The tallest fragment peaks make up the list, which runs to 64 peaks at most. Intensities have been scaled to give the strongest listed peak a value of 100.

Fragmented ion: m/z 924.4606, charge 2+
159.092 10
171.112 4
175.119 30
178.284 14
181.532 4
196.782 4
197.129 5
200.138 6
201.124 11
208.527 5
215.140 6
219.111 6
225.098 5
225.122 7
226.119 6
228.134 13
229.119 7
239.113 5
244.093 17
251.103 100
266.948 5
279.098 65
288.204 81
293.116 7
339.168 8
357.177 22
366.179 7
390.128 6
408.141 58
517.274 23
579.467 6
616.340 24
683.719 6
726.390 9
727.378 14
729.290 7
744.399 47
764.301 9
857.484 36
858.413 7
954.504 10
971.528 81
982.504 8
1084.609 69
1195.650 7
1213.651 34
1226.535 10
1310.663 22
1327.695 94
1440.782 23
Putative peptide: DYEINELNIQVNDLR
Probability: 0.99
Modified residues: none | Formula: C79H126N22O29 | Theoretical neutral mass: 1846.9061 Da | Error: +0.3 ppm | Bond coverage: 12 of 14 | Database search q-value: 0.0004 | Observed mass: 1846.907 Da | Stretches of unproven order: D1-Y2, N12-D13
Fragment matches: 175.119 = y(1), 288.204 = y(2), 517.274 = y(4), 616.340 = y(5), 744.399 = y(6), 857.484 = y(7), 971.528 = y(8), 1084.609 = y(9), 1213.651 = y(10), 1327.695 = y(11), 1440.782 = y(12), 279.098 = b(2), 408.141 = b(3), 726.390 = y(6)-H2O, 727.378 = y(6)-NH3, 954.504 = y(8)-NH3, 1195.650 = y(10)-H2O, 1310.663 = y(11)-NH3, 390.128 = b(3)-H2O, 251.103 = a(2), 200.138 = internal IN-CO, 201.124 = internal DL-CO, 228.134 = internal IN, 229.119 = internal DL, 244.093 = internal NE, 293.116 = internal YE, 339.168 = internal EIN-H2O, 357.177 = internal EIN

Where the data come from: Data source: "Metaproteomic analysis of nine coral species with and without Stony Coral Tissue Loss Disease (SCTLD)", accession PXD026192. Sample conditions: organism: Pseudodiploria strigosa; material: coral nubbin (tissue with skeleton). Proteins were proteolysed with trypsin. Spectrometer: Orbitrap Fusion Lumos.